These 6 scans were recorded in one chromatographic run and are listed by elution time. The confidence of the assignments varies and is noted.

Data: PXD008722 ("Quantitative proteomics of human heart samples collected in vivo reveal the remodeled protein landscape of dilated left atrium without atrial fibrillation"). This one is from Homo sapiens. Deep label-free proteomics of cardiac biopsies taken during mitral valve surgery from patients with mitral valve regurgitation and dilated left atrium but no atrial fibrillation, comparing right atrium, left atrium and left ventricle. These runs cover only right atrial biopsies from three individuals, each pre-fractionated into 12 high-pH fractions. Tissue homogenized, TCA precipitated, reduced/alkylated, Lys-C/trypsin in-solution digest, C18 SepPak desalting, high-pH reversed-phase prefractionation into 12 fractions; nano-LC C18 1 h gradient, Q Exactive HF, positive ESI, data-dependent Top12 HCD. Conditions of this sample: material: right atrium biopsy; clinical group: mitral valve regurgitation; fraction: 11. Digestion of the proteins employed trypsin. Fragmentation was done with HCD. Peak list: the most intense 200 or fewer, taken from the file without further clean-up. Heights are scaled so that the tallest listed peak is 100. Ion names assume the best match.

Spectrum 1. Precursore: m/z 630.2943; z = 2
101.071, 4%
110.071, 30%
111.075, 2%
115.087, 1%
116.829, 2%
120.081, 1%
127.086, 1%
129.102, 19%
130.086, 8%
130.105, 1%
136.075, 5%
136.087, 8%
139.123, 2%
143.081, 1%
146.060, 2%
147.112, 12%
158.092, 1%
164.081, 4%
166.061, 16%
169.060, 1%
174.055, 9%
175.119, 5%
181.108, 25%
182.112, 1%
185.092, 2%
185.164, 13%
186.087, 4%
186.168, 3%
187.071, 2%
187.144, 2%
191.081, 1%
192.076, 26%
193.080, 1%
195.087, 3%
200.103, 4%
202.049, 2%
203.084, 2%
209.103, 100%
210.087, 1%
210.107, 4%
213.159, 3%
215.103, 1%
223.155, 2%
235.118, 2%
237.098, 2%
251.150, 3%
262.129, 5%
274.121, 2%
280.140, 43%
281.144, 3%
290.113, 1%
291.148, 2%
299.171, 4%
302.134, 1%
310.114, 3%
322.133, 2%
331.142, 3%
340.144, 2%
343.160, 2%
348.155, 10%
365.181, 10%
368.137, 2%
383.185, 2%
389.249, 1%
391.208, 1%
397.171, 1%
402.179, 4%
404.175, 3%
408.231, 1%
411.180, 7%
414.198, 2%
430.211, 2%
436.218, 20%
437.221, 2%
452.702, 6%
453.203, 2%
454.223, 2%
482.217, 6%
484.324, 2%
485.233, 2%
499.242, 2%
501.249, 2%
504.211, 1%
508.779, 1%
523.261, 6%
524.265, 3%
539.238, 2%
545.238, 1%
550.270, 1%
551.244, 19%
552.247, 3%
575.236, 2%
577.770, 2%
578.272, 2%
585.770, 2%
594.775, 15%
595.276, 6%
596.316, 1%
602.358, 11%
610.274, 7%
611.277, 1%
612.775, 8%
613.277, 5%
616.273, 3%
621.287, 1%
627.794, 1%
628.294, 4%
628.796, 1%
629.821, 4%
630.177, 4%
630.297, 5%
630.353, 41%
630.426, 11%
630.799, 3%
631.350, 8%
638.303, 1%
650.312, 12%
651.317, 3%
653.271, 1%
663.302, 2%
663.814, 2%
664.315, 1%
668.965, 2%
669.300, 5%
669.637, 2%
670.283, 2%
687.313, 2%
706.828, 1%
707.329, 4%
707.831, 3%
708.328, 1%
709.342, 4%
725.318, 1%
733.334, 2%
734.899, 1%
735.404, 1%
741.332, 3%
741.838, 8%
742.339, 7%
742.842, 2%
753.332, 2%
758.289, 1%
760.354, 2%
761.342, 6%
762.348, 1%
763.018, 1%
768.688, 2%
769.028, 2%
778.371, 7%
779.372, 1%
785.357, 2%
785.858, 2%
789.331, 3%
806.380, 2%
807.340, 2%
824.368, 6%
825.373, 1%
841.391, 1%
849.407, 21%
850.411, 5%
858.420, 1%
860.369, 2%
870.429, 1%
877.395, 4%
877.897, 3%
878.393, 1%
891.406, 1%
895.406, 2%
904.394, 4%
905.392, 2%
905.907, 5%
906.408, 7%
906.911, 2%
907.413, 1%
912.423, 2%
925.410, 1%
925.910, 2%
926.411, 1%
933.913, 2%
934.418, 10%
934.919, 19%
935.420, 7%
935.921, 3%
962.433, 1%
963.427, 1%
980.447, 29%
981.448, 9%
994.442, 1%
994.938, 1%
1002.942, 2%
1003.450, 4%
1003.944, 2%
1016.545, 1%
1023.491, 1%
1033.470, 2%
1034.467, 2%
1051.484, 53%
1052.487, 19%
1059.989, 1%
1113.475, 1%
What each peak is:
147.11,y1 +K
365.18,y2 +W[Dioxidation]
436.22,y3 +A
551.24,y4 +D
650.31,y5 +V
778.37,y6 +Q
849.41,y7 +A
980.45,y8 +M
1051.48,y9 +A
594.78,y10(2+) +H
209.10,b2 +AH
280.14,b3 +A
411.18,b4 +M
482.22,b5 +A
610.27,b6 +Q
709.34,b7 +V
824.37,b8 +D
895.41,b9 +A
1113.48,b10 +W[Dioxidation]
129.10,y1-H2O
130.09,y1-NH3
348.16,y2-NH3
760.35,y6-H2O
761.34,y6-NH3
962.43,y8-H2O
1033.47,y9-H2O
585.77,y10-H2O(2+)
262.13,b3-H2O
807.34,b8-NH3
404.18,b8-NH3(2+)
877.40,b9-H2O
181.11,a2
383.19,a4
454.22,a5
621.29,prec-H2O(2+)
630.30,prec(2+)
187.07,DA internal
200.10,AQ internal
203.08,AM internal
215.10,VD internal
274.12,AMA internal
290.11,AW[Dioxidation] internal
299.17,AQV internal
331.14,MAQ internal
340.14,HAM internal
343.16,QVD internal
402.18,AMAQ internal
414.20,AQVD internal
430.21,MAQV internal
504.21,VDAW[Dioxidation] internal
101.07,immonium Q
110.07,immonium H
111.08,immonium H+i
130.11,y1-H2O+i
182.11,a2+i
210.11,b2+i
281.14,b3+i
437.22,y3+i
552.25,y4+i
595.28,y10(2+)+i
611.28,b6+i
630.80,prec(2+)+i
651.32,y5+i
762.35,y6-NH3+i
779.37,y6+i
825.37,b8+i
850.41,y7+i
878.39,b9-H2O+i
981.45,y8+i
1034.47,y9-H2O+i
1052.49,y9+i
First choice: AHAMAQVDAW[Dioxidation]K 0.90
Formula: C54H82N16O17S

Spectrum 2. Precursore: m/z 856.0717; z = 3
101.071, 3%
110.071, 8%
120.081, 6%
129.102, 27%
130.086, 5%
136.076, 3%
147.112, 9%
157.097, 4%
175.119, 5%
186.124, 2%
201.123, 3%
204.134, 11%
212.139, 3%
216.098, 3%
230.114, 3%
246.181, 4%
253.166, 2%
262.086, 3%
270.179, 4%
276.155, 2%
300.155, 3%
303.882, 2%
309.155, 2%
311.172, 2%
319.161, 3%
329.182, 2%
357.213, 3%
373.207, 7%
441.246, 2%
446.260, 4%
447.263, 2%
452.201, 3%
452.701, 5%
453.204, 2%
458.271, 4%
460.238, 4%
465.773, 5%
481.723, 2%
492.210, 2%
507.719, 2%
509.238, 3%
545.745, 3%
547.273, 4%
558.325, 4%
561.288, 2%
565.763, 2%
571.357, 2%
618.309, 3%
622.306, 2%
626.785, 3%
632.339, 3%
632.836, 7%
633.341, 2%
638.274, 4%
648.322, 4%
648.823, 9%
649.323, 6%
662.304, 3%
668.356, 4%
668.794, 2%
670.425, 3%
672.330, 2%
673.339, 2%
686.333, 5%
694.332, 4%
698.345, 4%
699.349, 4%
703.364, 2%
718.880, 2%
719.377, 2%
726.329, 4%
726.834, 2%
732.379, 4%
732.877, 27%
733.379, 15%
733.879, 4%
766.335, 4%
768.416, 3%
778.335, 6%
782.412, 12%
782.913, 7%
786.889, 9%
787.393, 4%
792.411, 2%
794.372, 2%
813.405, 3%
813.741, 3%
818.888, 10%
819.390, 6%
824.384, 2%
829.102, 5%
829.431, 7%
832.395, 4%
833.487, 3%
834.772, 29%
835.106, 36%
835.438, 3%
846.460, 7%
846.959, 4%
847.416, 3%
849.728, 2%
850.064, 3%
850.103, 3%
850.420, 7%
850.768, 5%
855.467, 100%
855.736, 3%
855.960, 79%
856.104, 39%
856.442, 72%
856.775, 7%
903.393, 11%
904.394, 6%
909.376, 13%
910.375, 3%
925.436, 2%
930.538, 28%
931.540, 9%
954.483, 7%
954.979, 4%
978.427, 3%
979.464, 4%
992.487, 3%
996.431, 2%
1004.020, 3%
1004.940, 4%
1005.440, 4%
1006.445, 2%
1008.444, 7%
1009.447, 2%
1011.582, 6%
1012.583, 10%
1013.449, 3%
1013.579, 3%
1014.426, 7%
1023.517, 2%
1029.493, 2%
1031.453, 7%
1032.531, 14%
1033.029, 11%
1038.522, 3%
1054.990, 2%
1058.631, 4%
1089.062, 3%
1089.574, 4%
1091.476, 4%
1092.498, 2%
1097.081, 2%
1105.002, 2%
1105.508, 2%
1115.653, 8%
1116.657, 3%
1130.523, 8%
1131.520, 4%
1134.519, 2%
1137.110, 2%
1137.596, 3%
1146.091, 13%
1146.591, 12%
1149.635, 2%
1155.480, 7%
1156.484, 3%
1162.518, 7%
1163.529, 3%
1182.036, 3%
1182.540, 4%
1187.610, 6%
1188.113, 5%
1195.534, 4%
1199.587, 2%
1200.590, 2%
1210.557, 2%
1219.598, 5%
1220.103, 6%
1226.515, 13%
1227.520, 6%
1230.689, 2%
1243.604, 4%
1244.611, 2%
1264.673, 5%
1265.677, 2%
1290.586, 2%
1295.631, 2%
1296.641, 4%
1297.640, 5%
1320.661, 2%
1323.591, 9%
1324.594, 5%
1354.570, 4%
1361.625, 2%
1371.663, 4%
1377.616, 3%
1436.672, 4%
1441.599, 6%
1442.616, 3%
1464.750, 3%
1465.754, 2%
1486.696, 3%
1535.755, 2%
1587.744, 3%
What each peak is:
147.11,y1 +K
204.13,y2 +G
319.16,y3 +D
509.24,y4 +W[Trp->Kynurenin]
638.27,y5 +E
766.34,y6 +Q
903.39,y7 +H
452.20,y7(2+)
1031.45,y8 +Q
1130.52,y9 +V
565.76,y9(2+)
1243.60,y10 +L
622.31,y10(2+)
1371.66,y12 +GA
686.33,y12(2+)
1486.70,y13 +D
1587.74,y14 +T
794.37,y14(2+)
1004.94,y17(2+) +C[Carbamidomethyl]NF
1105.00,y19(2+) +TV
558.33,b5
832.40,b7 +C[Carbamidomethyl]N
979.46,b8 +F
1195.53,b10 +TD
626.79,b11(2+) +G
1323.59,b12 +A
662.30,b12(2+)
1436.67,b13 +L
1535.76,b14 +V
1029.49,b18(2+)
1182.04,b20(2+) +W[Trp->Kynurenin]D
1210.56,b21(2+) +G
129.10,y1-H2O
130.09,y1-NH3
186.12,y2-H2O
492.21,y4-NH3
1013.45,y8-H2O
1014.43,y8-NH3
507.72,y8-NH3(2+)
1296.64,y11-H2O
648.82,y11-H2O(2+)
996.43,y17-NH3(2+)
212.14,b2-H2O
441.25,b4-H2O
481.72,b8-NH3(2+)
311.17,QTV-H2O internal
329.18,QTV internal
101.07,immonium Q
110.07,immonium H
120.08,immonium F
649.32,y11-H2O(2+)+i
904.39,y7+i
1005.44,y17(2+)+i
1105.51,y19(2+)+i
1131.52,y9+i
1182.54,b20(2+)+i
1244.61,y10+i
1297.64,y11-H2O+i
1324.59,b12+i
First choice: KTQTVC[Carbamidomethyl]NFTDGALVQHQEW[Trp->Kynurenin]DGK 0.90
Formula: C109H168N32O38S

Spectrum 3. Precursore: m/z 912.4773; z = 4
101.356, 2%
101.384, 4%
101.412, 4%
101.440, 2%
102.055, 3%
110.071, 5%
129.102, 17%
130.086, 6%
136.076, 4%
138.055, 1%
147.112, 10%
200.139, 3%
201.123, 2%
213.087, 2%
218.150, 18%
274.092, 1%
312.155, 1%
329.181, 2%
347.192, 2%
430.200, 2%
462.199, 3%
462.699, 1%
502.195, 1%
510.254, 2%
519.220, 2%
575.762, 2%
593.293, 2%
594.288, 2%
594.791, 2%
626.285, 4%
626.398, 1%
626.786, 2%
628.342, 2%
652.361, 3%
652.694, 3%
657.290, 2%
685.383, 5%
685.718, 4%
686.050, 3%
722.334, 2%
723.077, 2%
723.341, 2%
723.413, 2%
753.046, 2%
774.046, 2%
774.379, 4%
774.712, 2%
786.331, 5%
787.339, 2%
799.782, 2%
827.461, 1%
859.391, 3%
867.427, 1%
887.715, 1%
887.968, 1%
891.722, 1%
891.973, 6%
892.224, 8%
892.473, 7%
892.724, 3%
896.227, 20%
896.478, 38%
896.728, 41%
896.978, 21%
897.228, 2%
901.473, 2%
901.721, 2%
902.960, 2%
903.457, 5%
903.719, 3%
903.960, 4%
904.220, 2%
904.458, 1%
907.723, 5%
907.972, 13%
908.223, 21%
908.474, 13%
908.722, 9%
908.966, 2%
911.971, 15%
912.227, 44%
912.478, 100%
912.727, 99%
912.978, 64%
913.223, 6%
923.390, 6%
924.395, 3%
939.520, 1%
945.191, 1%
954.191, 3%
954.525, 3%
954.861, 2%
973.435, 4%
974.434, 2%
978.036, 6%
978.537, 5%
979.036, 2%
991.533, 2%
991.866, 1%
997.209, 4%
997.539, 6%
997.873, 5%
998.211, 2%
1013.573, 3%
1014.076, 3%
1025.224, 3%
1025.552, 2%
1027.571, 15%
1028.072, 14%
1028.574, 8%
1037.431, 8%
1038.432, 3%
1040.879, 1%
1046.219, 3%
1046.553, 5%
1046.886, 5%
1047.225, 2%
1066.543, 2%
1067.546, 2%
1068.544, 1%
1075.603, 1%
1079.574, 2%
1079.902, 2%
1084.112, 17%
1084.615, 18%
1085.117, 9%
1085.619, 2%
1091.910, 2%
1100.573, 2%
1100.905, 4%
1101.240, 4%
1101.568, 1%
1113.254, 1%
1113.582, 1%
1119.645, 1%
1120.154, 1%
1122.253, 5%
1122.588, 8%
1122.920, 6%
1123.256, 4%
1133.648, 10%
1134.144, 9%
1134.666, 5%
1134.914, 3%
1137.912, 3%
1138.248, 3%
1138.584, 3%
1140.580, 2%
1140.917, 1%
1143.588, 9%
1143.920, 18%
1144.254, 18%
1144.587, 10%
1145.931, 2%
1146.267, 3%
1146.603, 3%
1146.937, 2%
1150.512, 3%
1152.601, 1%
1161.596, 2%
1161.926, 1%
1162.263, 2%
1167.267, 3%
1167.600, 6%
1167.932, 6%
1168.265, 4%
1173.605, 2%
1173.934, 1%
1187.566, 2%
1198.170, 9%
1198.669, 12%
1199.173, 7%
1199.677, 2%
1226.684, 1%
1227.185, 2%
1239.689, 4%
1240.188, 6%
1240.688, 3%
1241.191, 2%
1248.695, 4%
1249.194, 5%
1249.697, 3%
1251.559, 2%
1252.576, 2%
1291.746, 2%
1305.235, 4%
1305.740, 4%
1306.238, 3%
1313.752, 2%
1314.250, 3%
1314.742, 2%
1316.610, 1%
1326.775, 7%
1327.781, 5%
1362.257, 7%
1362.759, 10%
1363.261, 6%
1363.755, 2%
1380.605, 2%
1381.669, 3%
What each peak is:
147.11,y1 +K
218.15,y2 +A
347.19,y3 +E
510.25,y4 +Y
657.29,y5 +M[Oxidation]
786.33,y6 +E
923.39,y7 +H
462.20,y7(2+)
1037.43,y8 +N
519.22,y8(2+)
1150.51,y9 +L
575.76,y9(2+)
1251.56,y10 +T
626.29,y10(2+)
1380.61,y11 +E
774.05,y19(3+)
626.40,b5
1326.78,b11
978.04,b16(2+)
652.36,b16(3+)
1027.57,b17(2+) +V
685.38,b17(3+)
1084.11,b18(2+) +L
723.08,b18(3+)
1133.65,b19(2+) +V
1198.17,b20(2+) +E
1248.70,b21(2+) +T
1305.24,b22(2+) +L
1362.26,b23(2+) +N
954.19,b24(3+) +H
997.21,b25(3+) +E
1046.22,b26(3+) +M[Oxidation]
1100.57,b27(3+) +Y
1143.59,b28(3+) +E
1167.27,b29(3+) +A
129.10,y1-H2O
130.09,y1-NH3
200.14,y2-H2O
201.12,y2-NH3
329.18,y3-H2O
593.29,y5-CH4SO
722.33,y6-CH4SO
859.39,y7-CH4SO
430.20,y7-CH4SO(2+)
973.44,y8-CH4SO
1187.57,y10-CH4SO
594.29,y10-CH4SO(2+)
1316.61,y11-CH4SO
1075.60,b18-NH3(2+)
1239.69,b21-H2O(2+)
1240.19,b21-NH3(2+)
896.23,prec-CH4SO(4+)
907.72,prec-H2O(4+)
907.97,prec-NH3(4+)
912.23,prec(4+)
102.06,immonium E
110.07,immonium H
136.08,immonium Y
462.70,y7(2+)+i
594.79,y10-CH4SO(2+)+i
626.79,y10(2+)+i
652.69,b16(3+)+i
685.72,b17(3+)+i
686.05,b17(3+)+2i
723.34,y6-CH4SO+i
723.41,b18(3+)+i
774.38,y19(3+)+i
774.71,y19(3+)+2i
787.34,y6+i
896.48,prec-CH4SO(4+)+i
896.73,prec-CH4SO(4+)+2i
896.98,prec-CH4SO(4+)+3i
908.22,prec-NH3(4+)+i
908.47,prec-NH3(4+)+2i
908.72,prec-NH3(4+)+3i
912.48,prec(4+)+i
912.73,prec(4+)+2i
912.98,prec(4+)+3i
924.40,y7+i
954.53,b24(3+)+i
954.86,b24(3+)+2i
974.43,y8-CH4SO+i
978.54,b16(2+)+i
979.04,b16(2+)+2i
997.54,b25(3+)+i
997.87,b25(3+)+2i
998.21,b25(3+)+3i
1028.07,b17(2+)+i
1028.57,b17(2+)+2i
1038.43,y8+i
1046.55,b26(3+)+i
1046.89,b26(3+)+2i
1047.23,b26(3+)+3i
1084.62,b18(2+)+i
1085.12,b18(2+)+2i
1085.62,b18(2+)+3i
1100.91,b27(3+)+i
1101.24,b27(3+)+2i
1101.57,b27(3+)+3i
1134.14,b19(2+)+i
1143.92,b28(3+)+i
1144.25,b28(3+)+2i
1144.59,b28(3+)+3i
1167.60,b29(3+)+i
1167.93,b29(3+)+2i
1168.27,b29(3+)+3i
1198.67,b20(2+)+i
1199.17,b20(2+)+2i
1199.68,b20(2+)+3i
1240.69,b21-NH3(2+)+i
1241.19,b21-NH3(2+)+2i
1249.19,b21(2+)+i
1249.70,b21(2+)+2i
1305.74,b22(2+)+i
1306.24,b22(2+)+2i
1327.78,b11+i
1362.76,b23(2+)+i
1363.26,b23(2+)+2i
1363.76,b23(2+)+3i
First choice: VKLERPVIYIDQTRENVLVETLNHEM[Oxidation]YEAK via the M+1 peak 0.99
Formula: C161H261N43O51S

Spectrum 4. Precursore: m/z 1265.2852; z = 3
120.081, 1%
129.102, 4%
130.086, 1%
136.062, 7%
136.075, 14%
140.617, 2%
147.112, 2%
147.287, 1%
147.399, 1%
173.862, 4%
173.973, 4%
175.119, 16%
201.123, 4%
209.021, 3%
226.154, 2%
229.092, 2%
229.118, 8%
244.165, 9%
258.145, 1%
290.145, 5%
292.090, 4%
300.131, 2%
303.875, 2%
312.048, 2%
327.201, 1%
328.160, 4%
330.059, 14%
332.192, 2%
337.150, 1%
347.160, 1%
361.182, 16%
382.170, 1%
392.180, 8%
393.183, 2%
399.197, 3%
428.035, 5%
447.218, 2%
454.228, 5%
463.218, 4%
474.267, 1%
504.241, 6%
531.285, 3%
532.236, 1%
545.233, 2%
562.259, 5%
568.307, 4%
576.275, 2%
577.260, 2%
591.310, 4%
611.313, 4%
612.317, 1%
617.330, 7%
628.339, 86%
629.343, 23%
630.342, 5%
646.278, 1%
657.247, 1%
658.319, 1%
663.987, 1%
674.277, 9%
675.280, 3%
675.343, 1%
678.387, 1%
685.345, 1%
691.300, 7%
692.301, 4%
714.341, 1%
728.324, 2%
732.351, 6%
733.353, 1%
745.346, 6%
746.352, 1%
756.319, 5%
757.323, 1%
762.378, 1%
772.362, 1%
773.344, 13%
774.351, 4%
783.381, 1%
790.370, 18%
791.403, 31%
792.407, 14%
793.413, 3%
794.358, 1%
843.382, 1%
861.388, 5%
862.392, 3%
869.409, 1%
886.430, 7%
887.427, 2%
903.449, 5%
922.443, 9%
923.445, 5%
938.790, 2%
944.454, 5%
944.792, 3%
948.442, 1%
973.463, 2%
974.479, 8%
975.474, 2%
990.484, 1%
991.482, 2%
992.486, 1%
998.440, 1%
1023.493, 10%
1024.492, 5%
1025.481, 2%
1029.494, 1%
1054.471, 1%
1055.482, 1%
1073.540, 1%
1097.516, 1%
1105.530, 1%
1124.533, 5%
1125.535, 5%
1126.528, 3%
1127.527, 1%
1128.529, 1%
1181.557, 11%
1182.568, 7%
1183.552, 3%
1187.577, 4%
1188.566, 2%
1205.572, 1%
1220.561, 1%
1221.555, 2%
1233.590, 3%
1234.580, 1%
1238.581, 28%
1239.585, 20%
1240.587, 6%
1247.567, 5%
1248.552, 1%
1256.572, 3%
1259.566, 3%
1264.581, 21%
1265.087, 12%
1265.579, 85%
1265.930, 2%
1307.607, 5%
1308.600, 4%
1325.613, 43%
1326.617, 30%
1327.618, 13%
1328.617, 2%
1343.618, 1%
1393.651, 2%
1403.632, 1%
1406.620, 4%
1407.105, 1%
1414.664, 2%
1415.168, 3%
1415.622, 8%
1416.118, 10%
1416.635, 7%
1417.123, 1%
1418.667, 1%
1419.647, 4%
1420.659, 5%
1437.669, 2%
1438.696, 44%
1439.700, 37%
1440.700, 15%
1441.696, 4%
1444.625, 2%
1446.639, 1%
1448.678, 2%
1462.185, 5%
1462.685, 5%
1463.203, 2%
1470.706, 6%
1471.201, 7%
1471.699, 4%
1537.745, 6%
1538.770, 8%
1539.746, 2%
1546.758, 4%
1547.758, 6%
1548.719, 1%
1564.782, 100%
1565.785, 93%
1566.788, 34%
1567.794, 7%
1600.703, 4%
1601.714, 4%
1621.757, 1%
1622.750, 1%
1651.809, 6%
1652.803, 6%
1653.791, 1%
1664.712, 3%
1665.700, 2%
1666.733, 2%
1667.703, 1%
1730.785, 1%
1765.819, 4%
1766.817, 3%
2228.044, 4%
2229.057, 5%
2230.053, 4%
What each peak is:
147.11,y1 +K
290.15,y5(2+)
1188.57,y33(3+)
229.12,b2 +DL
392.18,b3 +Y
463.22,b4 +A
577.26,b5 +N
691.30,b6 +N
790.37,b7 +V
129.10,y1-H2O
130.09,y1-NH3
562.26,y5-NH3
258.15,y5-CH4SO(2+)
674.28,b6-NH3
772.36,b7-H2O
773.34,b7-NH3
1420.66,b26-NH3(2+)
201.12,a2
762.38,a7
300.13,ANN internal
328.16,NNV internal
399.20,ANNV internal
454.23,PGIAD internal
136.08,immonium Y
393.18,b3+i
675.28,b6-NH3+i
692.30,b6+i
774.35,b7-NH3+i
First choice: DLYANNVMSGGTTMYPGIADRMQKEITALAPSTM[Oxidation]K via the M+2 peak 0.50 / DLYANNVMSGGTTM[Oxidation]YPGIADRMQKEITALAPSTMK via the M+2 peak 0.15 / DLYANNVMSGGTTMYPGIADRM[Oxidation]QKEITALAPSTMK via the M+2 peak 0.10 / DLYANNVM[Oxidation]SGGTTMYPGIADRMQKEITALAPSTMK via the M+2 peak 0.05
Localization is not certain.

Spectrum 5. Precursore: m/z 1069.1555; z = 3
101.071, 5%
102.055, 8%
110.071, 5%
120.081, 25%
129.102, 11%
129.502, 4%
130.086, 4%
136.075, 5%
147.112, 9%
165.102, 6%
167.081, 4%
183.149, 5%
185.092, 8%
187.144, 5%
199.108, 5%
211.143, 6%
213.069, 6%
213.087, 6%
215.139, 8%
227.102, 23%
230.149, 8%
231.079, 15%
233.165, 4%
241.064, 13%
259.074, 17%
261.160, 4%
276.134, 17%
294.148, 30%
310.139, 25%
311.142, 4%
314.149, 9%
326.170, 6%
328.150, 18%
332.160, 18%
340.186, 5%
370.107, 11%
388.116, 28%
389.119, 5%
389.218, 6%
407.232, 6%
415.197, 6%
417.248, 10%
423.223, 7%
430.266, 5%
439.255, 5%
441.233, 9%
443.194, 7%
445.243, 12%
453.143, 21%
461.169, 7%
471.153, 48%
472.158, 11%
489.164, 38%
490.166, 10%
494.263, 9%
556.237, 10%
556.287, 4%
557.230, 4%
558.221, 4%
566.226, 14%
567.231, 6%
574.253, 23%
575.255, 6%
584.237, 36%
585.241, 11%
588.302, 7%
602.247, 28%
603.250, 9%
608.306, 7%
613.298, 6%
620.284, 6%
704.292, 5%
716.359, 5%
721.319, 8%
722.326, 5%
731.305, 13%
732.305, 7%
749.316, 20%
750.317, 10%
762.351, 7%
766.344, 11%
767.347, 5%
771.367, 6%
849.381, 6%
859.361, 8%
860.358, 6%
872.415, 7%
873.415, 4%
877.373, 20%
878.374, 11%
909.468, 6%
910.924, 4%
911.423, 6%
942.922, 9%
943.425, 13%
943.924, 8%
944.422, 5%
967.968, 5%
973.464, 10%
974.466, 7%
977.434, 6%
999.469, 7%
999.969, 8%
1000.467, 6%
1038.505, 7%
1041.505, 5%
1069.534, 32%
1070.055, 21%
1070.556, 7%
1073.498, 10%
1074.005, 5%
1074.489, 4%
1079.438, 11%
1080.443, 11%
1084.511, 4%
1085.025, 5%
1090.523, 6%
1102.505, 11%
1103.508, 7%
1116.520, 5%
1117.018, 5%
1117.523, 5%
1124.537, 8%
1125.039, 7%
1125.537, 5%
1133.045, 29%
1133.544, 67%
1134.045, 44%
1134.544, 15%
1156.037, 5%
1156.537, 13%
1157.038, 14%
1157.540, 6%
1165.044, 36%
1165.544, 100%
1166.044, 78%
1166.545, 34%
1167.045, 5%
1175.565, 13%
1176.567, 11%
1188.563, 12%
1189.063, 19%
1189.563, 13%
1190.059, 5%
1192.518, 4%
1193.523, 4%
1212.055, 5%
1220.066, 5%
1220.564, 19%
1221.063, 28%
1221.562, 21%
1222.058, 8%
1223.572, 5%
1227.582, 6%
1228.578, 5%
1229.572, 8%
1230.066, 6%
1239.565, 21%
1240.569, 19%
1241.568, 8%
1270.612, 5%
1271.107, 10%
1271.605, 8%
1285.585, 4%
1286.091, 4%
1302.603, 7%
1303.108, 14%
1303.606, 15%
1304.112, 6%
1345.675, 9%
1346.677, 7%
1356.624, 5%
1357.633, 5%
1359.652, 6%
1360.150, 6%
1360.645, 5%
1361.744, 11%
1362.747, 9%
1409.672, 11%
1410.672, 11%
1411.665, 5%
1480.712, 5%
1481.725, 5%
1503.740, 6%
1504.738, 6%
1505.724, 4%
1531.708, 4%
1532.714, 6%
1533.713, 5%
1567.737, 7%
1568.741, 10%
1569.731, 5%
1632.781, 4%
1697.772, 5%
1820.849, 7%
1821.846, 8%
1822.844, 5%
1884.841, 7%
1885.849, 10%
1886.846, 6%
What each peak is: none made
First choice: unidentified

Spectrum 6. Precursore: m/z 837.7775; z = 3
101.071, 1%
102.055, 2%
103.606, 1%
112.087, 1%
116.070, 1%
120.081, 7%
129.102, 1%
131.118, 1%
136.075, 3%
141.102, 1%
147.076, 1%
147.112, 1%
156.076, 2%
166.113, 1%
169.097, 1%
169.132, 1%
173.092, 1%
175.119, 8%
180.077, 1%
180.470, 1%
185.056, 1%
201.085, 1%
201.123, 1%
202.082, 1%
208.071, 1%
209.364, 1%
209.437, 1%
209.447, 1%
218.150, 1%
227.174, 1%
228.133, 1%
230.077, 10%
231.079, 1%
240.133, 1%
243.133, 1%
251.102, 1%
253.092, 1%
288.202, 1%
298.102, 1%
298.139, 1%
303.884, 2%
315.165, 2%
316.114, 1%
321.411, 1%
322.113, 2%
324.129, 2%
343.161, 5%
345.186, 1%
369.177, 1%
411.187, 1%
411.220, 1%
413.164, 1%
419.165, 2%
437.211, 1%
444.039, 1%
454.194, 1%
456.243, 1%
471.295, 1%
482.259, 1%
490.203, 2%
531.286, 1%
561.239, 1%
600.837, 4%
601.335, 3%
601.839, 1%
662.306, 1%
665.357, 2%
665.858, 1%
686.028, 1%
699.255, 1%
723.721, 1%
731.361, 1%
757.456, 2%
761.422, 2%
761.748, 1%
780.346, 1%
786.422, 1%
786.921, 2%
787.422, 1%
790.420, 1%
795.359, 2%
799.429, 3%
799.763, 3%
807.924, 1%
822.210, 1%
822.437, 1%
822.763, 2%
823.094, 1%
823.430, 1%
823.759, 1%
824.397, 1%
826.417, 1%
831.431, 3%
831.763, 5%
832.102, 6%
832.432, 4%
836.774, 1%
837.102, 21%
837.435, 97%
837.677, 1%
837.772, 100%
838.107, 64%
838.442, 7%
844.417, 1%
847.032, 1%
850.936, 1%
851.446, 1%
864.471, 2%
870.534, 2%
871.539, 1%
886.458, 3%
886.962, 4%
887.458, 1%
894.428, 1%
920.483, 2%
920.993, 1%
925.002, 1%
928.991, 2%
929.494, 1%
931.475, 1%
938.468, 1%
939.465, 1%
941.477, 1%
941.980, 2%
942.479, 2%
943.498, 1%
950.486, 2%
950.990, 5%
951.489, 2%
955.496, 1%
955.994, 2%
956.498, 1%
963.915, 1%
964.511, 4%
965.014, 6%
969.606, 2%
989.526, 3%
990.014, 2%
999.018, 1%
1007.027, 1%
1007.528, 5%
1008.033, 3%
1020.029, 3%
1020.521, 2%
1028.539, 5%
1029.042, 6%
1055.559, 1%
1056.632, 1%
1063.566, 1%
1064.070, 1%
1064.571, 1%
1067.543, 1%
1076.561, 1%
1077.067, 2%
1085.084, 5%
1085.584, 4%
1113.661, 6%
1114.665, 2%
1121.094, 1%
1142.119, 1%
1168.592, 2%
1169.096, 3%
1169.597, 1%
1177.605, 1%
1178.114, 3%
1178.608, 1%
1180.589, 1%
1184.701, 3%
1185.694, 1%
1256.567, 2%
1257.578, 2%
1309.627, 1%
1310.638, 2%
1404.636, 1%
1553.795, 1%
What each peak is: none made
First choice: no reliable match